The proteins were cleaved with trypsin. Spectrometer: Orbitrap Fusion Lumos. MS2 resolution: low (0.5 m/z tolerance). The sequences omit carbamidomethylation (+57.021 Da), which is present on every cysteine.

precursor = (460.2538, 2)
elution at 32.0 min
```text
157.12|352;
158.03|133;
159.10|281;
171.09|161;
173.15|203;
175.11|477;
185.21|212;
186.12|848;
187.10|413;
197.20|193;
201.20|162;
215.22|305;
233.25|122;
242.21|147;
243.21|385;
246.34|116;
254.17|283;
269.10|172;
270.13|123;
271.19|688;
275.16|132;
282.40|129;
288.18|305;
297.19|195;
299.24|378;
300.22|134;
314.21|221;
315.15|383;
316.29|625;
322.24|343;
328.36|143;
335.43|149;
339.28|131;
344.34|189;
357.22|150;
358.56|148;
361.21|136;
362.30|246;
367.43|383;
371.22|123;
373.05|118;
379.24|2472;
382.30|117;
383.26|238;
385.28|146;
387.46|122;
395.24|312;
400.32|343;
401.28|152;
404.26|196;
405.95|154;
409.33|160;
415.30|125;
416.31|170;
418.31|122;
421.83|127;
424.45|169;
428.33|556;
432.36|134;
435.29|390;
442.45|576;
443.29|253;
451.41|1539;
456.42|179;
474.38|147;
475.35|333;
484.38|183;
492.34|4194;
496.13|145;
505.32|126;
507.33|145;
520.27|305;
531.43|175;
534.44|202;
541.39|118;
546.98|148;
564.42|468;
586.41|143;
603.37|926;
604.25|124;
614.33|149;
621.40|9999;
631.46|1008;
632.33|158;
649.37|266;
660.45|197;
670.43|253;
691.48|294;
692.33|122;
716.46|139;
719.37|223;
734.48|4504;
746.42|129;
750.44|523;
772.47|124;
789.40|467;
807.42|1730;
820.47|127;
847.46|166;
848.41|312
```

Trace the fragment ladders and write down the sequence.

The precursor's neutral mass is 918.493 Da, given m/z 460.2538 and charge 2+.

y ions read from the C-terminal end; the starting point is water plus a proton (19.018):
y1 175.11: +156.09 = R
y2 322.24: +147.13 = F
y3 379.24: +57.00 = G
y4 492.34: +113.10 = L/I
y5 621.40: +129.06 = E
y6 734.48: +113.08 = L/I
Beyond the last y ion, up to the whole peptide (MH+): 185.02 = a gap that may be A + N, or G + K/Q (this step gives no order)

The b-ion series, read from the N-terminus, with a start of 1.007 (one proton):
b ion 186.12: +185.11 = a gap that may be A + N, or G + K/Q (this step gives no order)
b ion 299.24: +113.12 = L/I
b ion 428.33: +129.09 = E

Sequence with mass gaps: {185.11}LELGFR. Mass does not tell L from I, so L stands for either.

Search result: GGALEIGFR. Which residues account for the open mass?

GGA accounts for the 185.11 gap (calc. 185.080).
The whole peptide comes to 918.492 Da, against 918.493 measured.

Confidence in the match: 99%
Matched peaks:
| m/z | ion |
|---|---|
| 157.12 | y1-18 |
| 175.11 | y1 |
| 186.12 | b3 |
| 271.19 | a4 |
| 299.24 | b4 |
| 322.24 | y2 |
| 362.30 | y3-17 |
| 379.24 | y3 |
| 428.33 | b5 |
| 451.41 | prec-18(2+) |
| 475.35 | y4-17 |
| 492.34 | y4 |
| 603.37 | y5-18 |
| 604.25 | y5-18 iso1 |
| 621.40 | y5 |
| 734.48 | y6 |